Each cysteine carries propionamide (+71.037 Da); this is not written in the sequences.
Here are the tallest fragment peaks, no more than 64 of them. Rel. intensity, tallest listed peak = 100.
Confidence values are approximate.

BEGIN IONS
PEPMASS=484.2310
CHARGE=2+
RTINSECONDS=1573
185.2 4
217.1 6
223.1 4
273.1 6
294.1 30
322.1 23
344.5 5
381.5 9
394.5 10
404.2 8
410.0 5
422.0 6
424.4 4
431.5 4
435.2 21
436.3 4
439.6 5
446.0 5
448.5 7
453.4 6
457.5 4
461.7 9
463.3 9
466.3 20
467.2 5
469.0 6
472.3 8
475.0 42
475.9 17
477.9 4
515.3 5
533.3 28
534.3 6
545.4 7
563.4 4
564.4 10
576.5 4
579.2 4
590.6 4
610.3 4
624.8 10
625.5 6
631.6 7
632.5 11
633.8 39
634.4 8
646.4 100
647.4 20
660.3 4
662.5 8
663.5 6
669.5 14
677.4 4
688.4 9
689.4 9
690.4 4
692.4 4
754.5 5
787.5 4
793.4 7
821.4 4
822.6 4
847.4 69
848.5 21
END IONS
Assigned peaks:
404.2	y3
533.3	y4
646.4	y5
793.4	y6
322.1	b2
435.2	b3
564.4	b4
692.4	b5
821.4	b6
515.3	y4-H2O
294.1	a2
475.0	prec-H2O++
436.3	b3 M+1
534.3	y4 M+1
647.4	y5 M+1
Best match: CFLEQEK
Estimated probability: 0.99
PTMs: only the fixed ones; Formula: C42H66N10O14S; Precursor mass error: -0.6 ppm; Matched intensity: 42%; Cleavages seen: 6 of 6; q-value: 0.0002; Precursor neutral mass: 966.447 Da

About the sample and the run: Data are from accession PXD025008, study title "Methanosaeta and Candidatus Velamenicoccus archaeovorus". The sample: run type: fraction series; organism: Methanosaeta and Candidatus Velamenicoccus archaeovorus (enrichment culture); material: cells; medium: methanogenic medium with limonene as carbon source; extract: 10 000 S pellet (10kS cells); fraction: gel slice 02. Proteins were proteolysed with trypsin. The instrument was LTQ Orbitrap Velos, and the fragmentation method was CID. Low-resolution MS/MS; allow 0.5 m/z on fragment masses.